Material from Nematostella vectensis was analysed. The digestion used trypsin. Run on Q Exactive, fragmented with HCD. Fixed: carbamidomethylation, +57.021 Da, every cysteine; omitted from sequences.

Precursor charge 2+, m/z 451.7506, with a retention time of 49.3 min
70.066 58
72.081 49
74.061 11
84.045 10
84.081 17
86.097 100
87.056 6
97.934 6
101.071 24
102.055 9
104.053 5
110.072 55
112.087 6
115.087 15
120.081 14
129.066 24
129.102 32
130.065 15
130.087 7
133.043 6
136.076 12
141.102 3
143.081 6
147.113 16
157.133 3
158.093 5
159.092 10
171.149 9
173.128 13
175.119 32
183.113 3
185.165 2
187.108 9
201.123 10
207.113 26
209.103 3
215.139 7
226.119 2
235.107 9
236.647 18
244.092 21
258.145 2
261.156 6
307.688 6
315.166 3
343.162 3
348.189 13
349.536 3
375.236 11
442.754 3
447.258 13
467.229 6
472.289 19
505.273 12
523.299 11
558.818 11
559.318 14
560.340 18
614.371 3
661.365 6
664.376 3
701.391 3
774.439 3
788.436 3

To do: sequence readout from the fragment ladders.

A precursor at m/z 451.7506 with charge 2+ means a neutral mass of 901.487 Da.

y ions read from the C-terminal end; the starting point is water plus a proton (19.018):
y1 147.113: +128.095 = K
y? 261.156: +114.043 = a mass that would fit N, or G + G
y? 348.189: +87.033 = S
y? 447.258: +99.069 = V
y? 560.340: +113.082 = L/I
y? 774.439: +214.099 = a mass that would fit D + V
Subtracting the last y ion from MH+: 128.05 = a mass that would fit Q, or A + G

b series, read from the N-terminus, starting from a proton (1.007):
b? 129.066: +128.059 = a mass that would fit Q, or A + G
b? 244.092: +115.026 = D
b? 343.162: +99.070 = V

What the steps support is {128.059}DVLVS{114.043}K; they leave the rest open. L is written for L/I.

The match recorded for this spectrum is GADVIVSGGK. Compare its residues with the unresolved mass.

128.059: GA, 128.059 by calculation
114.043: GG, 114.043 by calculation
Peptide mass: 901.487 Da (calculated).

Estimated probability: 0.99
What each peak is: y1 (147.113); y3 (261.156); y4 (348.189); y5 (447.258); y6 (560.340); y8 (774.439); b2 (129.066); b3 (244.092); b4 (343.162); y1-H2O (129.102); y1-NH3 (130.087); y2-NH3 (187.108); a2 (101.071); a4 (315.166); imm V (72.081); imm K-NH3 (84.081); imm L/I (86.097)